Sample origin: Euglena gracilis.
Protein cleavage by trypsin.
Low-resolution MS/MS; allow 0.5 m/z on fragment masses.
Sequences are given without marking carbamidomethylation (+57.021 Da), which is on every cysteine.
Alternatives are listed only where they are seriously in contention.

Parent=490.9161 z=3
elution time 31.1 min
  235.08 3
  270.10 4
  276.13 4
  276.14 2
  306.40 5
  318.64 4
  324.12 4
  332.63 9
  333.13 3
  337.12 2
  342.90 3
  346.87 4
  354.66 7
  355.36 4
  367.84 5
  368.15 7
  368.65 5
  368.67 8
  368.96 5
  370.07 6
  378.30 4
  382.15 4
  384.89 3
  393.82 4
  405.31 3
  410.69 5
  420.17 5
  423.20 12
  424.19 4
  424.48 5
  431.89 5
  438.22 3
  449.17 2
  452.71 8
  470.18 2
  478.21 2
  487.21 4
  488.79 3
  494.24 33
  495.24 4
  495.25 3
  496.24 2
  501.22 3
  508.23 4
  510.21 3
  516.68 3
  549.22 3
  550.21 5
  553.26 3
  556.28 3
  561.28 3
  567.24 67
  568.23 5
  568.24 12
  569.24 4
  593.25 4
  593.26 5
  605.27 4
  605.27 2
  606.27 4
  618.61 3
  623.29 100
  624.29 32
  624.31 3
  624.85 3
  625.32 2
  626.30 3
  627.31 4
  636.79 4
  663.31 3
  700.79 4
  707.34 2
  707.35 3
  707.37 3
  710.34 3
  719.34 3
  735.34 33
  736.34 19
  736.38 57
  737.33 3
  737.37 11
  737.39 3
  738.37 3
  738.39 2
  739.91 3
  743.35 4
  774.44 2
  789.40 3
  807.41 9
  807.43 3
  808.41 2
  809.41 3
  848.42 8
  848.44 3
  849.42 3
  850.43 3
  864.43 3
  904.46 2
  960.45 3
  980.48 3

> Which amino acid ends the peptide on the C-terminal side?
It is arginine (R).

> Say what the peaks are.
m/z 276.13: y2 +TR
m/z 423.20: y3 +F
m/z 494.24: y4 +A
m/z 623.29: y5 +E
m/z 736.38: y6 +I
m/z 807.41: y7 +A
m/z 904.46: y8 +P
m/z 235.08: b2 +PH
m/z 382.15: b3 +F
m/z 567.24: b5 +GQ
m/z 332.63: b6^2 +P
m/z 735.34: b7 +A
m/z 848.42: b8 +I
m/z 368.67: y6^2 or b7^2
m/z 424.19: y3 13C
m/z 495.24: y4 13C
m/z 568.23: b5 13C
m/z 624.29: y5 13C
m/z 737.33: y6 13C

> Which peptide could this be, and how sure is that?
PHFGQPAIEAFTR (firm, 99%)